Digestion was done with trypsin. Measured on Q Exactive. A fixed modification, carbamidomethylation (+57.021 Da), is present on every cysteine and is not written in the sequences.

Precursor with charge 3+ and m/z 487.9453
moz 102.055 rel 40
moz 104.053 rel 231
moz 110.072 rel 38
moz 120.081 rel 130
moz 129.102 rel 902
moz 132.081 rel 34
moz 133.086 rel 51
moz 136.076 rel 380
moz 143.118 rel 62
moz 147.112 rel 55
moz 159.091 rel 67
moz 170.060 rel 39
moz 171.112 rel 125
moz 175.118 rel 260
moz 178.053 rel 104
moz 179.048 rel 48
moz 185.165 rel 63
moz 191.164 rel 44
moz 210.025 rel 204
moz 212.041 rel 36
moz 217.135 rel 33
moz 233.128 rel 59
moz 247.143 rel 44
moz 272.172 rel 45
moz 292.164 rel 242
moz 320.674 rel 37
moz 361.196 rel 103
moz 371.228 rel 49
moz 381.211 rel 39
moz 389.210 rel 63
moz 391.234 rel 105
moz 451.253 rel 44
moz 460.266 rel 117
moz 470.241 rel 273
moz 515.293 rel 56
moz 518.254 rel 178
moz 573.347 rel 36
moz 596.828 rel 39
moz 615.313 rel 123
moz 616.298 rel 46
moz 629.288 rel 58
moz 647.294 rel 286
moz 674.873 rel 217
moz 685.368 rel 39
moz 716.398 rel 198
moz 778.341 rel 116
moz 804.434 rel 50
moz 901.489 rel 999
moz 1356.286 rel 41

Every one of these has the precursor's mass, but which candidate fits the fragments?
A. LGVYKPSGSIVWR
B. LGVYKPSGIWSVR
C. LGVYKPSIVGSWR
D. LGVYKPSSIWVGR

Answer: A

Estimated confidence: 99%
Assignments: 136.08 [imm Y] | 143.12 [a2] | 159.09 [imm W] | 171.11 [b2] | 175.12 [y1] | 272.17 [b5-H2O++] | 361.20 [y2] | 391.23 [internal VYK] | 451.25 [y8++] | 460.27 [y3] | 515.29 [y9++] | 573.35 [y4] | 596.83 [y10++] | 674.87 [y12++] | 804.43 [y7] | 901.49 [y8]
Probably mixed in: WKQELMEEVDR/3 at m/z 488.24, with 518.25 [y4] | 647.29 [y5] | 685.37 [b5] | 778.34 [y6]